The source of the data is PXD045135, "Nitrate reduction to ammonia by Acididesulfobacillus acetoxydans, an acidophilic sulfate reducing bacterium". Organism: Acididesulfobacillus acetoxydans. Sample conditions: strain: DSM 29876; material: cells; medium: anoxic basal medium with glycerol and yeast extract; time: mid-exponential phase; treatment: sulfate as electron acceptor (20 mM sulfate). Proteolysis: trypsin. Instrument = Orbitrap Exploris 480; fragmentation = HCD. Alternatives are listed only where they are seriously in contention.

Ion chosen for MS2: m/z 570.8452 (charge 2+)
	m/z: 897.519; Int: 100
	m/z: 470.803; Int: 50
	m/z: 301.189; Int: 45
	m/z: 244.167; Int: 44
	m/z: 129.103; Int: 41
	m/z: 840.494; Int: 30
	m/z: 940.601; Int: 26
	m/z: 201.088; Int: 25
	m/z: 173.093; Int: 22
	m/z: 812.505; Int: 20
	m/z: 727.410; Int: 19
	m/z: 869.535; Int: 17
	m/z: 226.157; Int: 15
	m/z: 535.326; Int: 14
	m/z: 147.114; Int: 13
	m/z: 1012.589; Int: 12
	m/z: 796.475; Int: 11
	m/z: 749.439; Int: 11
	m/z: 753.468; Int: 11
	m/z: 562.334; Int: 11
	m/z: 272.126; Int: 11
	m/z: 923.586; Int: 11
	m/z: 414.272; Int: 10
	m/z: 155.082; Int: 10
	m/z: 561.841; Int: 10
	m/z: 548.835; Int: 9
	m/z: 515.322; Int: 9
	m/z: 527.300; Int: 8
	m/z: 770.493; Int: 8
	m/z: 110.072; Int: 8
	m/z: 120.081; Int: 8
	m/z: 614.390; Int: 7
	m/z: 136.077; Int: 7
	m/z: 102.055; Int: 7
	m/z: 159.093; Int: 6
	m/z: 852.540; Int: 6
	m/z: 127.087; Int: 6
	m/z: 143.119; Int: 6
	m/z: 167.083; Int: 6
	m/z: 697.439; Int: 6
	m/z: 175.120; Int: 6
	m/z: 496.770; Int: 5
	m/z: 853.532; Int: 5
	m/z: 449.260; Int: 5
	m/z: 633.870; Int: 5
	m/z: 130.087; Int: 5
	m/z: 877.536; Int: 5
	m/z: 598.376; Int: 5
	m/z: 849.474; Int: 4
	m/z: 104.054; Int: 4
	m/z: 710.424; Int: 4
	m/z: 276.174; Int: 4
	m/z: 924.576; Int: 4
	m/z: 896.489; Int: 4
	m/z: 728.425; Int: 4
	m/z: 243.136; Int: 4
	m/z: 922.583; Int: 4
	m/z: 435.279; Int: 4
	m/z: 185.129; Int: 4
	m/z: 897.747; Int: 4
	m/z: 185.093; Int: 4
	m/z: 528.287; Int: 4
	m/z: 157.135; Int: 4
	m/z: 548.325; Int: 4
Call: AEAVRVTLGPK
Conf.: very strong, 99%
Elemental formula: C50H89N15O15; Precursor error: +8.4 ppm; Bond coverage: 10 of 10; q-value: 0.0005; Species: Acididesulfobacillus acetoxydans; Specificity: one end was not made by the enzyme; Stretches of unproven order: none
Ion assignments: y1 at 147.114 | y2 at 244.167 | y3 at 301.189 | y4 at 414.272 | y5 at 515.322 | y6 at 614.390 | y7 at 770.493 | y8^2 at 435.279 | y9 at 940.601 | y9^2 at 470.803 | y10^2 at 535.326 | b2 at 201.088 | b3 at 272.126 | b5 at 527.300 | b7 at 727.410 | b8 at 840.494 | b9 at 897.519 | b9^2 at 449.260 | y1-18 at 129.103 | y1-17 at 130.087 | y2-18 at 226.157 | y7-17 at 753.468 | y8-17 at 852.540 | y9-18 at 922.583 | a2 at 173.093 | a8 at 812.505 | parent-18^2 at 561.841 | parent-17^2 at 562.334 | internal GP-28 at 127.087 | internal GP at 155.082 | imm E at 102.055